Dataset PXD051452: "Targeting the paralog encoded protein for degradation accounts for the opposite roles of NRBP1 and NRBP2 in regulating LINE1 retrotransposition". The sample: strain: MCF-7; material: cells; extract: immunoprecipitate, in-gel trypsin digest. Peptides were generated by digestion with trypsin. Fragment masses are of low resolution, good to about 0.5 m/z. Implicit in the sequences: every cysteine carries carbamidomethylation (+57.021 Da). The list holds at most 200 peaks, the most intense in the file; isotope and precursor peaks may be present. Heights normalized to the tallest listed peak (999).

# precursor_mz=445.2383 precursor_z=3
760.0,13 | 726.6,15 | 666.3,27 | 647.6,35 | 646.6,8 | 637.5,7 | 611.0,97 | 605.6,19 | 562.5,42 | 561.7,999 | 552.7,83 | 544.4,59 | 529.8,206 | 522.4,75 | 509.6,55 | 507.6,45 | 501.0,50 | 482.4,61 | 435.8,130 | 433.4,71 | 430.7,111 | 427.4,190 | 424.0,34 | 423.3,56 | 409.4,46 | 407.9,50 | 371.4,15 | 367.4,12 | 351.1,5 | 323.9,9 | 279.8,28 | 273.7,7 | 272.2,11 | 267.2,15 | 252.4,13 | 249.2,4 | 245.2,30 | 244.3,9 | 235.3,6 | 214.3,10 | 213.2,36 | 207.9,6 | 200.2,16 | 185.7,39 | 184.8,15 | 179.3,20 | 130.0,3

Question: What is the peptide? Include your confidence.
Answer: LVASM[+15.9949]EEARRR 99%

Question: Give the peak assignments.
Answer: 561.7 y9^2, 611.0 y10^2, 552.7 y9-18^2 or y9-17^2, 482.4 y7^2, 213.2 b2, 279.8 y4^2

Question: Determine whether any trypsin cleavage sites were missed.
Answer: 2: after R9 and R10.

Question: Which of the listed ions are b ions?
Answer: b2.